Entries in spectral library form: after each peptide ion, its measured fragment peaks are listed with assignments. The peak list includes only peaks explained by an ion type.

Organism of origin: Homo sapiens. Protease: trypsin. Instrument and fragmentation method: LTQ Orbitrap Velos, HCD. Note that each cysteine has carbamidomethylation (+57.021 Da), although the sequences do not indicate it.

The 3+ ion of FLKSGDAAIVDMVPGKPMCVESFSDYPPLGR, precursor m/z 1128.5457
120.081, 28 "immonium F"
175.118, 12 "y1"
186.123, 22 "b3-H2O++"
233.164, 38 "a2"
261.158, 8 "b2"
283.175, 100 "PGK internal"
346.142, 7 "VDM internal"
389.129, 9 "PMC internal"
389.252, 8 "b3"
459.223, 12 "IVDM internal"
539.329, 49 "y5"
702.390, 69 "y6"
790.406, 12 "b8"
903.486, 20 "b9"
904.451, 10 "y8"
1002.568, 11 "b10"
1018.972, 26 "y18++"
1117.587, 16 "b11"
1138.548, 18 "y10"
1248.624, 16 "b12"
1267.590, 13 "y11"
1268.598, 16 "y11 M+1"
1347.690, 29 "b13"
1348.702, 29 "b13 M+1"
1366.664, 14 "y12"
1446.181, 8 "y27-NH3++"
1754.773, 41 "y15"
2036.927, 21 "y18"
Posterior probability: 0.90

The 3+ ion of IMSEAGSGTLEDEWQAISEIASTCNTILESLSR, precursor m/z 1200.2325
101.071, 10 "immonium Q"
102.055, 6 "immonium E"
159.091, 41 "immonium W"
175.118, 15 "y1"
199.070, 7 "SE-H2O internal"
217.081, 17 "SE internal"
217.136, 11 "a2"
245.131, 9 "b2"
262.150, 23 "y2"
288.117, 9 "SEA internal"
312.154, 8 "ISE-H2O internal"
315.143, 13 "WQ internal"
330.165, 17 "ISE internal"
375.233, 12 "y3"
386.180, 6 "WQA internal"
401.201, 18 "GTLE internal"
419.157, 8 "MSEA internal"
461.202, 11 "b4"
462.265, 60 "y4"
504.246, 6 "a5"
532.241, 9 "b5"
591.307, 40 "y5"
704.391, 61 "y6"
816.348, 13 "b9-H2O"
817.474, 24 "y7"
834.360, 7 "b9"
918.522, 18 "y8"
929.430, 8 "b10-H2O"
947.442, 9 "b10"
1032.564, 28 "y9"
1076.491, 11 "b11"
1191.515, 9 "b12"
1192.597, 54 "y10"
1293.645, 43 "y11"
1302.558, 11 "b13-H2O"
1320.560, 28 "b13"
1362.661, 9 "y12-H2O"
1380.675, 100 "y12"
1434.696, 10 "y13-NH3"
1451.710, 78 "y13"
1488.619, 6 "b14-H2O"
1506.642, 7 "b14"
1564.790, 19 "y14"
1687.722, 8 "b16-H2O"
1693.830, 7 "y15"
1694.831, 8 "y15 M+1"
1705.728, 8 "b16"
1780.863, 21 "y16"
Posterior probability: 0.99

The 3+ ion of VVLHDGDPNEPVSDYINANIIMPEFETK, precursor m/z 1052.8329
110.071, 4 "immonium H"
120.081, 6 "immonium F"
129.102, 8 "y1-H2O"
136.075, 27 "immonium Y"
147.112, 4 "y1"
169.133, 10 "PV-CO internal"
186.087, 12 "NA internal"
197.128, 7 "PV internal"
212.102, 6 "PN internal"
217.136, 6 "IM-CO internal"
227.102, 10 "EP internal"
228.134, 8 "IN internal"
245.131, 6 "IM internal"
248.159, 9 "y2"
284.158, 5 "PVS internal"
299.170, 5 "INA internal"
300.129, 6 "NAN internal"
341.144, 10 "PNE internal"
359.191, 6 "y3-H2O"
366.128, 7 "SDY internal"
374.170, 5 "PEF internal"
399.186, 25 "PVSD internal"
413.212, 7 "INAN internal"
425.139, 7 "HDGD internal"
449.285, 5 "b4"
503.213, 10 "PEFE internal"
524.270, 17 "y4"
562.250, 6 "PVSDY internal"
564.311, 7 "b5"
587.277, 5 "b11++"
604.257, 5 "PEFET internal"
675.332, 5 "PVSDYI internal"
732.352, 7 "y6-H2O"
736.359, 44 "b7"
750.363, 100 "y6"
881.403, 49 "y7"
947.455, 11 "b9"
968.453, 5 "b18++"
968.953, 7 "b18++ M+1"
994.487, 50 "y8"
1048.503, 5 "a10"
1076.497, 54 "b10"
1107.571, 14 "y9"
1221.612, 18 "y10"
1272.618, 12 "b12"
1292.654, 9 "y11"
1389.663, 4 "y12-NH3"
1406.692, 17 "y12"
1474.676, 12 "b14"
1519.774, 5 "y13"
1637.738, 9 "b15"
1750.828, 6 "b16"
Posterior probability: 0.90